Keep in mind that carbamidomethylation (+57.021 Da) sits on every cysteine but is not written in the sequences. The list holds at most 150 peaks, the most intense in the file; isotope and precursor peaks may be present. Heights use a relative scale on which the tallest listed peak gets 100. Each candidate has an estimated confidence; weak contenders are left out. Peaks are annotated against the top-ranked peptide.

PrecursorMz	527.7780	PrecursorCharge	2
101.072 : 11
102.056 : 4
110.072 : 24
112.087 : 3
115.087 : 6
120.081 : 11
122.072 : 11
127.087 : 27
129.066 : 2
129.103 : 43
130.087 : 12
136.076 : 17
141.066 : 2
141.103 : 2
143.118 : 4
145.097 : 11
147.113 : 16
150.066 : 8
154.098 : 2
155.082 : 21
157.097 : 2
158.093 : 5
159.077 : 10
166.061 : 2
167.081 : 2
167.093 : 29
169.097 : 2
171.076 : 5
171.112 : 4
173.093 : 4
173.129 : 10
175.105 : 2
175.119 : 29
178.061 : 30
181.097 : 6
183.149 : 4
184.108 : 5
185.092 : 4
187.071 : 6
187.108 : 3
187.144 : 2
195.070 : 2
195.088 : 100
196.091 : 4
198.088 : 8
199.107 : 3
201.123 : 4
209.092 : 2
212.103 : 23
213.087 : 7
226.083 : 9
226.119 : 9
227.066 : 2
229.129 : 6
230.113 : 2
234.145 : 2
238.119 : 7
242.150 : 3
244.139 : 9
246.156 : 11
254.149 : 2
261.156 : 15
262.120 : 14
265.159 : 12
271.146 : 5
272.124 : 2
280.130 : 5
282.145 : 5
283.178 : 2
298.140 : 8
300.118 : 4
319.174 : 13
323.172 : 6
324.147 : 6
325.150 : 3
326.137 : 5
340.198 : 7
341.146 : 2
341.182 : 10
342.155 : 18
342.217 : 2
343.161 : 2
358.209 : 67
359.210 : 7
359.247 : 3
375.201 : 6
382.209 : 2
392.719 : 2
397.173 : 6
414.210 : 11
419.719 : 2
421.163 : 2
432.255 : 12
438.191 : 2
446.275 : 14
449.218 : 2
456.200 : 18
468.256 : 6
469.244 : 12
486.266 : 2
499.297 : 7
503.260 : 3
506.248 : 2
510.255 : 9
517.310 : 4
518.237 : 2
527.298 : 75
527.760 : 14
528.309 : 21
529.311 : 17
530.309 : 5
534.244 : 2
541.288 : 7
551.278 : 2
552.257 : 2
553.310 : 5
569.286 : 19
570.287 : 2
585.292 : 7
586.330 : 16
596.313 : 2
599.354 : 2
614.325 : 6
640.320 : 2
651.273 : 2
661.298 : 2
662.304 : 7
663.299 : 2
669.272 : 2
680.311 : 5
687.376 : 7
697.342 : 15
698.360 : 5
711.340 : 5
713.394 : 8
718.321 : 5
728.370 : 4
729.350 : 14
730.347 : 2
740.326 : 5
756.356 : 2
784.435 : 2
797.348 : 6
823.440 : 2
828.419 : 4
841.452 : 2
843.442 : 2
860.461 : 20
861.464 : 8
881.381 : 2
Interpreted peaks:
mz,ion
147.11,y1 +K
261.16,y2 +N
358.21,y3 +P
486.27,y4 +Q
599.35,y5 +I
713.39,y6 +N
860.46,y7 +F
195.09,b2 +GH
342.16,b3 +F
456.20,b4 +N
569.29,b5 +I
697.34,b6 +Q
129.10,y1-H2O
130.09,y1-NH3
340.20,y3-H2O
341.18,y3-NH3
468.26,y4-H2O
469.24,y4-NH3
843.44,y7-NH3
324.15,b3-H2O
438.19,b4-H2O
551.28,b5-H2O
552.26,b5-NH3
680.31,b6-NH3
167.09,a2
541.29,a5
375.20,int. FNI
503.26,int. FNIQ
101.07,immonium Q
110.07,immonium H
120.08,immonium F
196.09,b2+i
325.15,b3-H2O+i
343.16,b3+i
359.21,y3+i
570.29,b5+i
861.46,y7+i
Suggested sequence: GHFNIQPNK
Posterior probability: 90%
Modified residues: none | Elemental formula: C47H71N15O13 | Calculated mass: 1053.5356 Da | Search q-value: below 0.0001 | From protein: NADH-cytochrome b5 reductase 1 (CYB5R1, Q9UHQ9) | Neutral mass: 1053.541 Da

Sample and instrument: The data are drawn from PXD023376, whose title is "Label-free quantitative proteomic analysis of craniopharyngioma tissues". The sample under study is from Homo sapiens. Sample details: material: tumor tissue; clinical group: adamantinomatous craniopharyngioma. Enzyme used for proteolysis: trypsin. The mass spectrometer used was Q Exactive Plus, with HCD as the fragmentation method.